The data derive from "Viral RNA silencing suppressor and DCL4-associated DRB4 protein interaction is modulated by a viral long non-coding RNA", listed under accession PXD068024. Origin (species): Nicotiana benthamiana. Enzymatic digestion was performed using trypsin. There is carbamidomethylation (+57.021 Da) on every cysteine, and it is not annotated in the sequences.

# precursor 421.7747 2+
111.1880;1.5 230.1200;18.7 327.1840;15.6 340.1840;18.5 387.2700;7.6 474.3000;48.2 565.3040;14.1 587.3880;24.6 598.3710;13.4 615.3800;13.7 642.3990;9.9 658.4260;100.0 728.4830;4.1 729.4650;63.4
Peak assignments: 387.27 = y(3) +IVR | 474.30 = y(4) +S | 587.39 = y(5) +L | 658.43 = y(6) +A | 729.47 = y(7) +A
Peptide: IAALSIVR
Estimated confidence: high, 99%
Error: -4.4 ppm | Intensity explained: 69% | Bonds covered: 5 of 7 | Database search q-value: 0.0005 | Observed mass: 841.535 Da | Residues whose order the peaks leave open: I6-R8